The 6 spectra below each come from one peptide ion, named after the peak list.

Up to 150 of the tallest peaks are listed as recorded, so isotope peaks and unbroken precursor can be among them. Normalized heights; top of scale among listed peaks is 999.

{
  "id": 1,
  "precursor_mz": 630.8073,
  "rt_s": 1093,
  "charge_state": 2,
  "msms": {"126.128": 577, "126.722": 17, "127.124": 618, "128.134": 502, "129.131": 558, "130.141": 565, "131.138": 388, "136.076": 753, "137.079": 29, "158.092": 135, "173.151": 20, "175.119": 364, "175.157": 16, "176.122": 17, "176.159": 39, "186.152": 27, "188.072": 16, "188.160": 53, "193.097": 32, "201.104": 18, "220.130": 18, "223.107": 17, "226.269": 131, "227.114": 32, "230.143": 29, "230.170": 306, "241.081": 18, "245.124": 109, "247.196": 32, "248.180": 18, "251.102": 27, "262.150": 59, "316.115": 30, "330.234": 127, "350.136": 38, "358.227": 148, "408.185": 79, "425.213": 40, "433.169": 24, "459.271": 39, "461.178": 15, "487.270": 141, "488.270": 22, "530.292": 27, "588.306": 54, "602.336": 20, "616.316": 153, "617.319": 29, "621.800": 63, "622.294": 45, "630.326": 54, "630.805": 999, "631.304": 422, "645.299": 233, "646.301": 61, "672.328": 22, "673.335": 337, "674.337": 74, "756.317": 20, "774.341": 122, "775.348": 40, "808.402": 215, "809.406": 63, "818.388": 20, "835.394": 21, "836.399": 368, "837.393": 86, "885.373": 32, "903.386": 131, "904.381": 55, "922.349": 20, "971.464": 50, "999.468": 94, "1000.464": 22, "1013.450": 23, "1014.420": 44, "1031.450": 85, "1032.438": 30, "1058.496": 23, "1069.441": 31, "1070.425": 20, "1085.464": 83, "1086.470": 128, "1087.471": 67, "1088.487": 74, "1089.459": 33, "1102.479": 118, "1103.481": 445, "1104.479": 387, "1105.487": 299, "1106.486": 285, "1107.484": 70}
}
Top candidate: [+229.1629]-QEEGYYSR (firm)
PTMs: a TMT 6/10/11-plex tag on the N-terminus
Molecular formula: C52[13C]4H82N13[15N]O19
Calculated mass: 1259.5985 Da
Bonds covered: 7 of 7
Organism: Homo sapiens
Neutral mass: 1259.600 Da
Residues the ladder does not order: none
Peak identities: 175.119 -> y1 +R | 262.150 -> y2 +S | 425.213 -> y3 +Y | 645.299 -> y5 +GY | 774.341 -> y6 +E | 903.386 -> y7 +E | 358.227 -> b1 +[+229.1629]-Q | 487.270 -> b2 +E | 616.316 -> b3 +E | 673.335 -> b4 +G | 836.399 -> b5 +Y | 999.468 -> b6 +Y | 158.092 -> y1-NH3 | 245.124 -> y2-NH3 | 408.185 -> y3-NH3 | 885.373 -> y7-H2O | 818.388 -> b5-H2O | 330.234 -> a1 | 459.271 -> a2 | 808.402 -> a5 | 971.464 -> a6 | 621.800 -> p-H2O++ | 622.294 -> p-NH3++ | 630.805 -> p++ | 223.107 -> int. YS-CO | 251.102 -> int. YS | 316.115 -> int. EEG | 350.136 -> int. EGY | 136.076 -> Imm-Y | 230.170 -> cleaved tag | 126.128 -> tag reporter | 127.124 -> tag reporter | 128.134 -> tag reporter | 129.131 -> tag reporter | 130.141 -> tag reporter | 131.138 -> tag reporter | 137.079 -> Imm-Y 13C | 176.122 -> y1 13C | 488.270 -> b2 13C | 617.319 -> b3 13C | 631.304 -> p++ 13C | 646.301 -> y5 13C | 674.337 -> b4 13C | 775.348 -> y6 13C | 809.406 -> a5 13C | 1000.464 -> b6 13C

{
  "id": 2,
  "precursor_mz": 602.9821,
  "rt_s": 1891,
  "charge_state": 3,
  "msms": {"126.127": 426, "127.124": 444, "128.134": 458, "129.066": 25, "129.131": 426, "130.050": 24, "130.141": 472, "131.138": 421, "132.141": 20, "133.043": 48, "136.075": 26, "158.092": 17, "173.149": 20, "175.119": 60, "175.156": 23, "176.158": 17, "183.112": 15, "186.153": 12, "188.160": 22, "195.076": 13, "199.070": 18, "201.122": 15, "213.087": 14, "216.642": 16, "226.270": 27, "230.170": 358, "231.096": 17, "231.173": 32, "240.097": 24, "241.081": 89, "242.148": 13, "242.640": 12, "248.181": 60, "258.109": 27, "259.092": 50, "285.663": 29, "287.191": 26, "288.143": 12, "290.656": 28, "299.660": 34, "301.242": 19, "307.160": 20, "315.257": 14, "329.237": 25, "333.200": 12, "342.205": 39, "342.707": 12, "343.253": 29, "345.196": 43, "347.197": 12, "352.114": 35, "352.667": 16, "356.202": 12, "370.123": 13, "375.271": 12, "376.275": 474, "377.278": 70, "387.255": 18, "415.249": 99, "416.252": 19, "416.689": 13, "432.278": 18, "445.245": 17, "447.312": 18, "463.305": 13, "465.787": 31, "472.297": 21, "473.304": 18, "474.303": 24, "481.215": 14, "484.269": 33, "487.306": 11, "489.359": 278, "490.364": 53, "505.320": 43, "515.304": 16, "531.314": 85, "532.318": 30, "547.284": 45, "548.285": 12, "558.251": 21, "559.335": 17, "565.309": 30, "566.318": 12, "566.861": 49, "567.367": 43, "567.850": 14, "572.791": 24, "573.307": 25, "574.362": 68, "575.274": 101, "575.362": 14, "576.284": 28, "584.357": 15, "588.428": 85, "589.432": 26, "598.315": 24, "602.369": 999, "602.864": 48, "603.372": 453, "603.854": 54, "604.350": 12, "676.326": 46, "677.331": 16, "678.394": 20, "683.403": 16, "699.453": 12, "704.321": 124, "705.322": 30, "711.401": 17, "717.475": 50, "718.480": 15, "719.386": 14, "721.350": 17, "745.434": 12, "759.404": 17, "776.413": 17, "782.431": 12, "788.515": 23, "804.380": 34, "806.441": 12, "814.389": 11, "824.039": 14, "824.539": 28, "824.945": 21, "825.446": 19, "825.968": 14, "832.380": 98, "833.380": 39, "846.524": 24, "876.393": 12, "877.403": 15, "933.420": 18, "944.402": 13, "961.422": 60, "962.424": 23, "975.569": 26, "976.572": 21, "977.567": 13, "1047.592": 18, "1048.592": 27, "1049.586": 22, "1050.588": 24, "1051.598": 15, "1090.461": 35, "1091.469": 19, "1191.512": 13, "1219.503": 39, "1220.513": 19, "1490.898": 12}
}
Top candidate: [+229.1629]-GQC[+57.0215]EQEEEVLK[+229.1629] (firm)
PTMs: a TMT 6/10/11-plex tag on the N-terminus, carbamidomethylation on C3 and a TMT 6/10/11-plex tag on K11
Molecular formula: C70[13C]8H129N17[15N]2O27S
Calculated mass: 1805.9235 Da
Bonds covered: 10 of 10
Organism: Homo sapiens
Neutral mass: 1805.924 Da
Residues the ladder does not order: none
Peak identities: 376.275 -> y1 +K[+229.1629] | 489.359 -> y2 +L | 588.428 -> y3 +V | 717.475 -> y4 +E | 287.191 -> b1 +[+229.1629]-G | 415.249 -> b2 +Q | 575.274 -> b3 +C[+57.0215] | 704.321 -> b4 +E | 832.380 -> b5 +Q | 961.422 -> b6 +E | 1090.461 -> b7 +E | 1219.503 -> b8 +E | 699.453 -> y4-H2O | 558.251 -> b3-NH3 | 944.402 -> b6-NH3 | 387.255 -> a2 | 547.284 -> a3 | 676.326 -> a4 | 804.380 -> a5 | 1191.512 -> a8 | 231.096 -> int. EE-CO | 240.097 -> int. EQ-H2O | 241.081 -> int. EE-H2O | 258.109 -> int. EQ | 259.092 -> int. EE | 133.043 -> Imm-C(cam) | 230.170 -> cleaved tag | 126.127 -> tag reporter | 127.124 -> tag reporter | 128.134 -> tag reporter | 129.131 -> tag reporter | 130.141 -> tag reporter | 131.138 -> tag reporter | 132.141 -> tag reporter 13C | 231.173 -> cleaved tag 13C | 377.278 -> y1 13C | 416.252 -> b2 13C | 490.364 -> y2 13C | 548.285 -> a3 13C | 589.432 -> y3 13C | 677.331 -> a4 13C | 705.322 -> b4 13C | 718.480 -> y4 13C | 833.380 -> b5 13C | 962.424 -> b6 13C | 1091.469 -> b7 13C | 1220.513 -> b8 13C

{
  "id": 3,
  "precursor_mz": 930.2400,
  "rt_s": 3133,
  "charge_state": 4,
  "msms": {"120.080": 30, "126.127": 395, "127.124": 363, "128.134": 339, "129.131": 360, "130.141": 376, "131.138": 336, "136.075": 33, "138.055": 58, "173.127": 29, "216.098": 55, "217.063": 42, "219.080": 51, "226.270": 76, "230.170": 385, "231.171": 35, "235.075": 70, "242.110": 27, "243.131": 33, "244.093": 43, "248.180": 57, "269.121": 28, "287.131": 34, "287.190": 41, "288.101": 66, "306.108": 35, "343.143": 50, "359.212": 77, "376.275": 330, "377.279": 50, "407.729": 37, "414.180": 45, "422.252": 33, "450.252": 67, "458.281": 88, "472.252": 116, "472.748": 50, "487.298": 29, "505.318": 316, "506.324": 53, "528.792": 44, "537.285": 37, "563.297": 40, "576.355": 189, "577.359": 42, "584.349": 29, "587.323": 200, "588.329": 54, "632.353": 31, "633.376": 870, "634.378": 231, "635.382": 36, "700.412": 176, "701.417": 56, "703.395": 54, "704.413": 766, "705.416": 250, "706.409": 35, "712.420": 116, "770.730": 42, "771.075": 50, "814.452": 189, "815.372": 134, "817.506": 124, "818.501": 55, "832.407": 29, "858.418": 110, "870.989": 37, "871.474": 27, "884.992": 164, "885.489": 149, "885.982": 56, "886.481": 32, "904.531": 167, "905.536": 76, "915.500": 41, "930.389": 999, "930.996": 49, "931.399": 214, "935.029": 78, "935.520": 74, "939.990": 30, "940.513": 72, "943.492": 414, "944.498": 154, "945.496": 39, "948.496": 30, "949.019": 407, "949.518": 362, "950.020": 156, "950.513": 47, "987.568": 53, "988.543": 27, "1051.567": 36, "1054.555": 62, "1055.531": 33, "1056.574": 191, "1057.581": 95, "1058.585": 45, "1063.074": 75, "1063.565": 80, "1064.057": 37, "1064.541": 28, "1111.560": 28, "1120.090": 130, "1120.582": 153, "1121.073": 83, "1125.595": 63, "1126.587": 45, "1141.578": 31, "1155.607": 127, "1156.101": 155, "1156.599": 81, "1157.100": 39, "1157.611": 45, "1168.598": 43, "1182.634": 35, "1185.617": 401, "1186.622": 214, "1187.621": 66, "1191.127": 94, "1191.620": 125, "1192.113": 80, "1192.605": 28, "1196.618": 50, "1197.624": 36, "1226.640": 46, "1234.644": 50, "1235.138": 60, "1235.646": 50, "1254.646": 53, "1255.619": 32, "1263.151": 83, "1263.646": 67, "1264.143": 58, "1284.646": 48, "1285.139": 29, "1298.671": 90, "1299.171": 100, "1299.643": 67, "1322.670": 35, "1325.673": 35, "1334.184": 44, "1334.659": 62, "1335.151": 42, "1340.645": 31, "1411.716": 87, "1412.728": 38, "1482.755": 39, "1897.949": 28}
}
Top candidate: [+229.1629]-EVELNELEPEK[+229.1629]QPMNAASGAAM[+15.9949]SLAGAEK[+229.1629] (firm)
PTMs: a TMT 6/10/11-plex tag on the N-terminus, a TMT 6/10/11-plex tag on K11, oxidation on M22 and a TMT 6/10/11-plex tag on K29
Molecular formula: C150[13C]12H268N37[15N]3O54S2
Calculated mass: 3716.9210 Da
Bonds covered: 26 of 28
Organism: Homo sapiens
Neutral mass: 3716.931 Da
Residues the ladder does not order: P9-E10, P13-M14
Peak identities: 376.275 -> y1 +K[+229.1629] | 505.318 -> y2 +E | 576.355 -> y3 +A | 633.376 -> y4 +G | 704.413 -> y5 +A | 817.506 -> y6 +L | 904.531 -> y7 +S | 1051.567 -> y8 +M[+15.9949] | 359.212 -> b1 +[+229.1629]-E | 458.281 -> b2 +V | 587.323 -> b3 +E | 700.412 -> b4 +L | 814.452 -> b5 +N | 943.492 -> b6 +E | 1056.574 -> b7 +L | 1185.617 -> b8 +E | 1411.716 -> b10 +PE | 884.992 -> b11++ +K[+229.1629] | 949.019 -> b12++ +Q | 1063.074 -> b14++ +PM | 1120.090 -> b15++ +N | 1155.607 -> b16++ +A | 1191.127 -> b17++ +A | 1234.644 -> b18++ +S | 1263.151 -> b19++ +G | 1298.671 -> b20++ +A | 1334.184 -> b21++ +A | 987.568 -> y8-CH4SO | 1322.670 -> y22-H2O++ | 1168.598 -> b8-NH3 | 940.513 -> b12-NH3++ | 988.543 -> b13-H2O++ | 1054.555 -> b14-NH3++ | 1254.646 -> b19-NH3++ | 1325.673 -> b21-NH3++ | 915.500 -> a6 | 216.098 -> int. ASG | 217.063 -> int. M[+15.9949]S-H2O | 219.080 -> int. AM[+15.9949] | 235.075 -> int. M[+15.9949]S | 244.093 -> int. NE | 343.143 -> int. PMN | 414.180 -> int. PMNA | 712.420 -> int. PEK[+229.1629]Q | 230.170 -> cleaved tag | 126.127 -> tag reporter | 127.124 -> tag reporter | 128.134 -> tag reporter | 129.131 -> tag reporter | 130.141 -> tag reporter | 131.138 -> tag reporter | 231.171 -> cleaved tag 13C | 377.279 -> y1 13C | 506.324 -> y2 13C | 577.359 -> y3 13C | 588.329 -> b3 13C | 634.378 -> y4 13C | 635.382 -> y4 13C2 | 701.417 -> b4 13C | 705.416 -> y5 13C | 885.489 -> b11++ 13C | 905.536 -> y7 13C | 944.498 -> b6 13C | 945.496 -> b6 13C2 | 949.518 -> b12++ 13C | 950.020 -> b12++ 13C2 | 1057.581 -> b7 13C | 1058.585 -> b7 13C2 | 1120.582 -> b15++ 13C | 1156.101 -> b16++ 13C | 1156.599 -> b16++ 13C2 | 1157.100 -> b16++ 13C3 | 1186.622 -> b8 13C | 1187.621 -> b8 13C2 | 1191.620 -> b17++ 13C | 1192.113 -> b17++ 13C2 | 1192.605 -> b17++ 13C3 | 1235.138 -> b18++ 13C | 1235.646 -> b18++ 13C2 | 1263.646 -> b19++ 13C | 1264.143 -> b19++ 13C2 | 1299.171 -> b20++ 13C | 1412.728 -> b10 13C

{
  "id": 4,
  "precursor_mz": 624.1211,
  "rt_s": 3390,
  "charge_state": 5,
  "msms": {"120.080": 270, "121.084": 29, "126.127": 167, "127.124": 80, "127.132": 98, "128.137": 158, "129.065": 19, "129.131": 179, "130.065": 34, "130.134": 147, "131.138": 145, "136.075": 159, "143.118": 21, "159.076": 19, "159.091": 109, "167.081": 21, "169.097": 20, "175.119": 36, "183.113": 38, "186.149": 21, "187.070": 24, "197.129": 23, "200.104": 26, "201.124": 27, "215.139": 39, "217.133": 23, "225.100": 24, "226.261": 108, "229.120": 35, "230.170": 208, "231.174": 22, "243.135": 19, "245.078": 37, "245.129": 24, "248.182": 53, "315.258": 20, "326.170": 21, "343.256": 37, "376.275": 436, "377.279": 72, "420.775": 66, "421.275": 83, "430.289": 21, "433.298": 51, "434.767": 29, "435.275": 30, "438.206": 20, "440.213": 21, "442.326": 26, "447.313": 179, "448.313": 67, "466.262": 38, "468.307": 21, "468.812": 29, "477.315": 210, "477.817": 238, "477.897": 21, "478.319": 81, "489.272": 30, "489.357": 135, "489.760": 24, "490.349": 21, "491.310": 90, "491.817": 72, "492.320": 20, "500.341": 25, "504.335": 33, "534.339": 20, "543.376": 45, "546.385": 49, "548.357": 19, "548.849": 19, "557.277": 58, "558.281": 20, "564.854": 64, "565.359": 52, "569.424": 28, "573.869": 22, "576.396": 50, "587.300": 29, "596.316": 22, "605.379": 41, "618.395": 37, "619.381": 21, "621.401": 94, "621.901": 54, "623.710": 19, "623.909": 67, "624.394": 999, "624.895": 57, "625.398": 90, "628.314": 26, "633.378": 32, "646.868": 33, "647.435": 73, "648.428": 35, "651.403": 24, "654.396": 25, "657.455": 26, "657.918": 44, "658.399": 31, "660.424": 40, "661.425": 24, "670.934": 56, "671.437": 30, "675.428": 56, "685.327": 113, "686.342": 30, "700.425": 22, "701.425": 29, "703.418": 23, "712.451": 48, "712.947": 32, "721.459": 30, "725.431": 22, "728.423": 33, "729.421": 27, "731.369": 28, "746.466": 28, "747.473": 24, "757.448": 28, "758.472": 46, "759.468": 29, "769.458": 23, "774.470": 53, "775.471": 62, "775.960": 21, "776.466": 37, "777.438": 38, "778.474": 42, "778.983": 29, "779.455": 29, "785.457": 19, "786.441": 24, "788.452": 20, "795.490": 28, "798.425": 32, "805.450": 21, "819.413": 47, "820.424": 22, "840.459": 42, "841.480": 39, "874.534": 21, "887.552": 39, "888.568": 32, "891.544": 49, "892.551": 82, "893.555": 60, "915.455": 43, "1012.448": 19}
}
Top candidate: [+229.1629]-DPDAGIDEAQVEQDAQALFQAGELK[+229.1629] (good)
PTMs: a TMT 6/10/11-plex tag on the N-terminus and a TMT 6/10/11-plex tag on K25
Molecular formula: C129[13C]8H216N32[15N]2O48
Calculated mass: 3115.5715 Da
Bonds covered: 10 of 24
Organism: Homo sapiens
Neutral mass: 3115.569 Da
Residues the ladder does not order: D1-D3, D7-F19
Peak identities: 376.275 -> y1 +K[+229.1629] | 489.357 -> y2 +L | 618.395 -> y3 +E | 675.428 -> y4 +G | 746.466 -> y5 +A | 874.534 -> y6 +Q | 557.277 -> b3 +[+229.1629]-DPD | 628.314 -> b4 +A | 685.327 -> b5 +G | 798.425 -> b6 +I | 658.399 -> y4-NH3 | 120.080 -> Imm-F | 230.170 -> cleaved tag | 126.127 -> tag reporter | 127.124 -> tag reporter | 127.132 -> tag reporter | 128.137 -> tag reporter | 129.131 -> tag reporter | 130.134 -> tag reporter | 131.138 -> tag reporter | 121.084 -> Imm-F 13C | 231.174 -> cleaved tag 13C | 377.279 -> y1 13C | 558.281 -> b3 13C | 747.473 -> y5 13C

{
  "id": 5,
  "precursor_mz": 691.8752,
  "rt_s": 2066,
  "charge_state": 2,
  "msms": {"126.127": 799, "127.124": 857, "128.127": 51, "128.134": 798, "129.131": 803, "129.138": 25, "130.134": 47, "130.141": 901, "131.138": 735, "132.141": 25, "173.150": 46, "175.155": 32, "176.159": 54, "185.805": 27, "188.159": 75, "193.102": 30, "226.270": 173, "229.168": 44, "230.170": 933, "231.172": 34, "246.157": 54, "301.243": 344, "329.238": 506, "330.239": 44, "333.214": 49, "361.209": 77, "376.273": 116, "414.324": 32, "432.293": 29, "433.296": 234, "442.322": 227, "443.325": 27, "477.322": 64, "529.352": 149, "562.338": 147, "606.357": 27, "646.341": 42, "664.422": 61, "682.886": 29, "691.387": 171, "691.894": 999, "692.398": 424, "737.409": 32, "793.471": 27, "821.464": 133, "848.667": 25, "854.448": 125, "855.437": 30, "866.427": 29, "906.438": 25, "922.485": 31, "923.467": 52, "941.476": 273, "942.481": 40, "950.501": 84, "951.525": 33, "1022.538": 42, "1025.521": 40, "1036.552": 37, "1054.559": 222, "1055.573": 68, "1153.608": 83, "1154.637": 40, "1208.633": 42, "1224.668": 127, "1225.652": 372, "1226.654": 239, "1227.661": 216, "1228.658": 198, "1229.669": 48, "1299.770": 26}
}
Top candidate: [+229.1629]-MVGEMETK[+229.1629] (good)
PTMs: a TMT 6/10/11-plex tag on the N-terminus and a TMT 6/10/11-plex tag on K8
Molecular formula: C53[13C]8H105N11[15N]2O18S2
Calculated mass: 1381.7351 Da
Bonds covered: 6 of 7
Organism: Homo sapiens
Neutral mass: 1381.736 Da
Residues the ladder does not order: G3-E4
Peak identities: 376.273 -> y1 +K[+229.1629] | 477.322 -> y2 +T | 606.357 -> y3 +E | 737.409 -> y4 +M | 923.467 -> y6 +GE | 1022.538 -> y7 +V | 361.209 -> b1 +[+229.1629]-M | 646.341 -> b4 +VGE | 906.438 -> b6 +ME | 333.214 -> a1 | 230.170 -> cleaved tag | 126.127 -> tag reporter | 127.124 -> tag reporter | 128.127 -> tag reporter | 128.134 -> tag reporter | 129.131 -> tag reporter | 129.138 -> tag reporter | 130.134 -> tag reporter | 130.141 -> tag reporter | 131.138 -> tag reporter | 132.141 -> tag reporter 13C | 231.172 -> cleaved tag 13C

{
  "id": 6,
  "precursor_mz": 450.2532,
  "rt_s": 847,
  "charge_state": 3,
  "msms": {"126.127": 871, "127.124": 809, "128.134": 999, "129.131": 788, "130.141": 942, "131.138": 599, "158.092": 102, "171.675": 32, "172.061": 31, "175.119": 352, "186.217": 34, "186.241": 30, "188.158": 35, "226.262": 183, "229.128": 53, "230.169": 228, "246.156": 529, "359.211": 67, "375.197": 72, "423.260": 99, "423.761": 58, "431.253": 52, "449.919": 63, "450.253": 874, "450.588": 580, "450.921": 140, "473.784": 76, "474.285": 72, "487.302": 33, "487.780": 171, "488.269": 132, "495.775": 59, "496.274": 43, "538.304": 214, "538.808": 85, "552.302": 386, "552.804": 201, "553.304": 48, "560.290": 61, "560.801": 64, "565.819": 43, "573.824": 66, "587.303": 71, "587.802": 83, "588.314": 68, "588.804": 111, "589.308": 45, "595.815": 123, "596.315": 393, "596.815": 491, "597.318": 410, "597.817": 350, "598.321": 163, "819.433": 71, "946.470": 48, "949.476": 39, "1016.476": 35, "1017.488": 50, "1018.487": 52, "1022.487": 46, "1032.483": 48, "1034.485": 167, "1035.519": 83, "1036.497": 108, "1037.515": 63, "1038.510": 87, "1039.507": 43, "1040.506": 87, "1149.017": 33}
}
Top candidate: [+229.1629]-EEK[+229.1629]EEAR (firm)
PTMs: a TMT 6/10/11-plex tag on the N-terminus and a TMT 6/10/11-plex tag on K3
Molecular formula: C51[13C]8H99N13[15N]2O20
Calculated mass: 1347.7400 Da
Bonds covered: 6 of 6
Neutral mass: 1347.738 Da
Residues the ladder does not order: none
Peak identities: 175.119 -> y1 +R | 246.156 -> y2 +A | 375.197 -> y3 +E | 431.253 -> y5++ +K[+229.1629]E | 495.775 -> y6++ +E | 359.211 -> b1 +[+229.1629]-E | 423.260 -> b3++ +EK[+229.1629] | 487.780 -> b4++ +E | 552.302 -> b5++ +E | 158.092 -> y1-NH3 | 229.128 -> y2-NH3 | 450.253 -> p+++ | 230.169 -> cleaved tag | 126.127 -> tag reporter | 127.124 -> tag reporter | 128.134 -> tag reporter | 129.131 -> tag reporter | 130.141 -> tag reporter | 131.138 -> tag reporter | 423.761 -> b3++ 13C | 450.588 -> p+++ 13C | 450.921 -> p+++ 13C2 | 496.274 -> y6++ 13C | 552.804 -> b5++ 13C | 553.304 -> b5++ 13C2

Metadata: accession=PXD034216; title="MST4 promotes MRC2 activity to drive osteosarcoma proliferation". The specimen is from Homo sapiens. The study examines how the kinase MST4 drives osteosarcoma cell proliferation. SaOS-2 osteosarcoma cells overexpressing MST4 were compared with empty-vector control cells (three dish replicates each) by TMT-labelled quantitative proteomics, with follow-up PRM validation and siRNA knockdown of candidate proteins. Sample conditions: strain: SaOS-2; material: osteosarcoma cells; tmt mix: MST4 overexpression and empty vector control, three replicates each. Cleavage enzyme: trypsin. These are HCD spectra acquired on Orbitrap Fusion.